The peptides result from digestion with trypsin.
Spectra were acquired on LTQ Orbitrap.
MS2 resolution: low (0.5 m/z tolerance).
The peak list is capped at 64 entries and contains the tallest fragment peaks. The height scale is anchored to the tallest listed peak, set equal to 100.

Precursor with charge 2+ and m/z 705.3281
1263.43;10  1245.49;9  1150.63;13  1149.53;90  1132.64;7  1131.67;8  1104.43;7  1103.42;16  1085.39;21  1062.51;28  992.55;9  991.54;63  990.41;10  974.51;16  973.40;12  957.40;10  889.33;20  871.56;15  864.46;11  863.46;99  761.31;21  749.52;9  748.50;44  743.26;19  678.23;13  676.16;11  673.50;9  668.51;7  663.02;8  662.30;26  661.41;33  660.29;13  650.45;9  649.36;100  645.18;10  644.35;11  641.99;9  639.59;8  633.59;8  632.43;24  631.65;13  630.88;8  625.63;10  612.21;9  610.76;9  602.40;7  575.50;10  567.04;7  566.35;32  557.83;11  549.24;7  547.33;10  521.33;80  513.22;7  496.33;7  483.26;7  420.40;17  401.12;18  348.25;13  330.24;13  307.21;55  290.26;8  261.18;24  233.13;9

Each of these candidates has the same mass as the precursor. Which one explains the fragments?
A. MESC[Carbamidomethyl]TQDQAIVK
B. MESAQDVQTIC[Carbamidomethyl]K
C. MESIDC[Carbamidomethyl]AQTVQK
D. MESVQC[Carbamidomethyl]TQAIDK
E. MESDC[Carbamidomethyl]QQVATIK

B

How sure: 99%
Assignments:
mz,ion
233.13,a2
261.18,b2
290.26,y2-17
307.21,y2
330.24,b3-18
348.25,b3
401.12,b4-18
420.40,y3
496.33,y8^2
521.33,y4
547.33,b5
566.35,y10-18^2
575.50,y10^2
630.88,y11-18^2
644.35,b6-18
649.36,y5
650.45,y5 iso1
743.26,b7-18
748.50,y6
749.52,y6 iso1
761.31,b7
863.46,y7
864.46,y7 iso1
889.33,b8
973.40,b9-17
974.51,y8-17
990.41,b9
991.54,y8
992.55,y8 iso1
1062.51,y9
1103.42,b10
1104.43,b10 iso1
1131.67,y10-18
1149.53,y10
1150.63,y10 iso1
1245.49,b11-18
1263.43,b11